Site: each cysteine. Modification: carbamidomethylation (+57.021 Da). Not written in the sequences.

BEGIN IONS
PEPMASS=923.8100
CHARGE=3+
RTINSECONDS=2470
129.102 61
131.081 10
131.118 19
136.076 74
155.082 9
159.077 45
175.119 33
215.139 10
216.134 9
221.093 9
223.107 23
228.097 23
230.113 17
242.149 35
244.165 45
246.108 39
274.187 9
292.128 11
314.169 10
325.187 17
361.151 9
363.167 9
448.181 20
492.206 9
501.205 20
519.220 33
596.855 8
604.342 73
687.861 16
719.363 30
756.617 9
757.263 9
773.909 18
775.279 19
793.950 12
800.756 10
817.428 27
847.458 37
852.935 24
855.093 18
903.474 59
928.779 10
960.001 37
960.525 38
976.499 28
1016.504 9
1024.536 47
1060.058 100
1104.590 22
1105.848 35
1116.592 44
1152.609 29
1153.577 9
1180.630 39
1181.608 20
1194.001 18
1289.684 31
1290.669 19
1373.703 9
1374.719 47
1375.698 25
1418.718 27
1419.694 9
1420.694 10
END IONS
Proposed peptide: TGSYGALAEITASKEGQKEKDTAGVTR picked at isotope +1
Confidence in the match: 0.90
Competing matches: none
Modifications: none; Monoisotopic mass: 2767.3988 Da; Explained intensity: 63%; Bond coverage: 19 of 26; Measured neutral mass: 2768.408 Da (M+1 peak); Order not fixed by the main ion series: T1-G2, G5-A6, G16-Q17, T22-T26
Labelled peaks: [(175.12, "y1"), (604.34, "y6"), (719.36, "y7"), (847.46, "y8"), (976.50, "y9"), (1104.59, "y10"), (1289.68, "y12"), (1418.72, "y13"), (773.91, "y14(2+)"), (817.43, "y15(2+)"), (852.94, "y16(2+)"), (903.47, "y17(2+)"), (960.00, "y18(2+)"), (1024.54, "y19(2+)"), (1060.06, "y20(2+)"), (1116.59, "y21(2+)"), (1180.63, "y23(2+)"), (159.08, "b2"), (246.11, "b3"), (228.10, "b3-H2O"), (448.18, "b5-H2O"), (519.22, "b6-H2O"), (1016.50, "b20-H2O(2+)"), (131.08, "a2"), (215.14, "int(IT)"), (216.13, "int(SK)"), (221.09, "int(YG)"), (230.11, "int(TAG)"), (242.15, "int(GAL)"), (292.13, "int(YGA)"), (314.17, "int(LAE)"), (136.08, "imm Y")]

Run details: The biological source of the sample is Homo sapiens. Proteins were cut into peptides with trypsin. Fragmentation was carried out by HCD.